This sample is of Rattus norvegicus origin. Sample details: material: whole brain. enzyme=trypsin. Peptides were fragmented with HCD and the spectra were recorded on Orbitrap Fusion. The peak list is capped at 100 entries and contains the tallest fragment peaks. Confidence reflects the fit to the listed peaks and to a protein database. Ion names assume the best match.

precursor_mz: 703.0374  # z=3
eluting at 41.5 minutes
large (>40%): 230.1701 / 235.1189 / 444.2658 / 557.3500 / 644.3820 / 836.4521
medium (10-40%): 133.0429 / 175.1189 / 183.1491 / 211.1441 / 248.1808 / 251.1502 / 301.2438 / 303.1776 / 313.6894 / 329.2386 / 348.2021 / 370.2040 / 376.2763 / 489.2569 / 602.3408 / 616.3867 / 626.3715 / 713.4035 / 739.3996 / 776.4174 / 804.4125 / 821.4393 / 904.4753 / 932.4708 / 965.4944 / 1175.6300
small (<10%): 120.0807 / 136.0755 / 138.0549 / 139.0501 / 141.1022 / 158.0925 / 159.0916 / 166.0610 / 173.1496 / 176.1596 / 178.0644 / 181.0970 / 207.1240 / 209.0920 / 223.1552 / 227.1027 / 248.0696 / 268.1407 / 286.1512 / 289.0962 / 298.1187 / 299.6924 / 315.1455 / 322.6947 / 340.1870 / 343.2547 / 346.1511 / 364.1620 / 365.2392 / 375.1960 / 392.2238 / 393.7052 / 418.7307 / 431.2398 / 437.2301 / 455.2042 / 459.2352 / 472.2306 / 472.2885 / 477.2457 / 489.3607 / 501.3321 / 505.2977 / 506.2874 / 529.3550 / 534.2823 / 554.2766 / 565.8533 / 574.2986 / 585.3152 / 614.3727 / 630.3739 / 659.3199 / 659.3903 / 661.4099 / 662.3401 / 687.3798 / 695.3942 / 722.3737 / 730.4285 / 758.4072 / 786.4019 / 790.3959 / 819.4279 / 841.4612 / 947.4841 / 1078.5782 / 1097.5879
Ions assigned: 175.1189 -> y1 | 303.1776 -> y2 | 489.2569 -> y3 | 602.3408 -> y4 | 739.3996 -> y5 | 370.2040 -> y5^2+ | 836.4521 -> y6 | 418.7307 -> y6^2+ | 965.4944 -> y7 | 1078.5782 -> y8 | 1175.6300 -> y9 | 329.2386 -> b1 | 444.2658 -> b2 | 557.3500 -> b3 | 644.3820 -> b4 | 804.4125 -> b5 | 932.4708 -> b6 | 158.0925 -> y1-17 | 286.1512 -> y2-17 | 472.2306 -> y3-17 | 585.3152 -> y4-17 | 722.3737 -> y5-17 | 819.4279 -> y6-17 | 947.4841 -> y7-18 | 626.3715 -> b4-18 | 786.4019 -> b5-18 | 301.2438 -> a1 | 529.3550 -> a3 | 616.3867 -> a4 | 776.4174 -> a5 | 904.4753 -> a6 | 183.1491 -> internal-PL-28 | 207.1240 -> internal-PH-28 | 209.0920 -> internal-EP-18 | 211.1441 -> internal-PL | 223.1552 -> internal-HL-28 | 227.1027 -> internal-EP | 235.1189 -> internal-PH | 248.0696 -> internal-SC(+57.02) | 251.1502 -> internal-HL | 289.0962 -> internal-C(+57.02)Q | 315.1455 -> internal-WQ | 340.1870 -> internal-PLE | 346.1511 -> internal-EPH-18 | 348.2021 -> internal-PHL | 364.1620 -> internal-EPH | 437.2301 -> internal-HLW | 477.2457 -> internal-LEPH | 534.2823 -> internal-PHLW | 574.2986 -> internal-PLEPH | 662.3401 -> internal-PHLWQ | 687.3798 -> internal-PLEPHL | 133.0429 -> imm(C(cam)) | 159.0916 -> imm(W) | 230.1701 -> whole tag
Peptide call: (+229.16)-VDLSC(+57.02)QPLEPHLWQR
How sure: 0.99
Modifications: a TMT 6/10/11-plex tag on the N-terminus and carbamidomethylation on C5; Formula: C91[13C]4H148N25[15N]O26S; Calculated mass: 2106.0883 Da; Precursor error: +1.0 ppm; Share of listed intensity explained: 81%; Cleavages seen: 14 of 14; Protein match: Sterile alpha motif domain containing 9 like (Samd9l, A0A8I6AKY8); Taxon: Rattus norvegicus